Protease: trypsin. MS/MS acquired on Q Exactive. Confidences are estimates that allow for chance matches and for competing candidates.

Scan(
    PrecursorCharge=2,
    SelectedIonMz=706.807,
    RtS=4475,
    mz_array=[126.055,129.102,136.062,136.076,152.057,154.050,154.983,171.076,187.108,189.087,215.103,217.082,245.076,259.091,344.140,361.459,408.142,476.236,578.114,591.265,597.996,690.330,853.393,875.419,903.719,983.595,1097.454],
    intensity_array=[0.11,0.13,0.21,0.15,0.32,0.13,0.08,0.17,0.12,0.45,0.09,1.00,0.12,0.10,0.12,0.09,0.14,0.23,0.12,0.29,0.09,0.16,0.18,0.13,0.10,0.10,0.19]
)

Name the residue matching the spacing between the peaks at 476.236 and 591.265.
Taking the difference yields 115.029, in agreement with aspartate (D), residue mass 115.027.

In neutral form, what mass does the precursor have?
It is 1411.599 Da, since (m/z − 1.00728) × 2 gives that value.

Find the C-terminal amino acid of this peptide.
Lysine (K)

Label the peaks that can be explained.
476.236: y4, 591.265: y5, 690.330: y6, 853.393: y7, 1097.454: y9, 217.082: b2, 129.102: y1-H2O, 189.087: a2, 187.108: int VD-CO, 215.103: int VD, 245.076: int DE, 259.091: int EE, 408.142: int DEY, 136.076: immonium Y

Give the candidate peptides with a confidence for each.
- SEVDEYVDAEEK [almost certain]

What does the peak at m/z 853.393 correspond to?
The peak at m/z 853.393 comes from y7, that is, the last 7 residues (YVDAEEK), charge 1+.

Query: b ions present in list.
b2.

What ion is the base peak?
The signal at m/z 217.082 is annotated b2: the first 2 residues (SE), charge 1+.